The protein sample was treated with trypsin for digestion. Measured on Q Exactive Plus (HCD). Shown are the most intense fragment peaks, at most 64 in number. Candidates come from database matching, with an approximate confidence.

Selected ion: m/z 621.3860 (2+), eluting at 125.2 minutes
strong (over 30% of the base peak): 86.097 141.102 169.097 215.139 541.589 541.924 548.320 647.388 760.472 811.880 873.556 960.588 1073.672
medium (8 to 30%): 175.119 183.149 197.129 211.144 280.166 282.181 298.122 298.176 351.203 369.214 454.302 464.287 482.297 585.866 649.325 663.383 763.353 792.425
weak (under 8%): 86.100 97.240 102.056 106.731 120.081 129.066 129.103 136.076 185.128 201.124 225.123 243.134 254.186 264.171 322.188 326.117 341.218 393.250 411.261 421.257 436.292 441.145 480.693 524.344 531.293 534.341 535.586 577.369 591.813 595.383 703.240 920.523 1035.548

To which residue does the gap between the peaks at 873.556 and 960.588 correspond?
Taking the difference yields 87.032, in agreement with serine (S), residue mass 87.032.

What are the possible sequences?
APISIIVPIYR
Match confidence: very strong
Runners-up: none

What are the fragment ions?
imm. L/I (86.097), imm. Y (136.076), a2 (141.102), b2 (169.097), y1 (175.119), PI-CO internal (183.149), VP internal (197.129), IS internal (201.124), PI internal (211.144), a3 (254.186), b3-H2O (264.171), PIS-H2O internal (280.166), b3 (282.181), PIS internal (298.176), a4 (341.218), b4-H2O (351.203), b4 (369.214), PISI internal (411.261), a5 (454.302), b5-H2O (464.287), b5 (482.297), PISII internal (524.344), y4-NH3 (531.293), y4 (548.320), b6-H2O (577.369), y10(2+) (585.866), b6 (595.383), y5 (647.388), y6 (760.472), y7 (873.556), y8 (960.588), y9 (1073.672)
Probable second peptide in the scan: EIPC[+125.0477]DFDKEELVFR [z=3] - b2 (243.134), y2 (322.188), y3 (421.257), y4 (534.341), y5 (663.383), y6 (792.425), y7 (920.523), y8 (1035.548)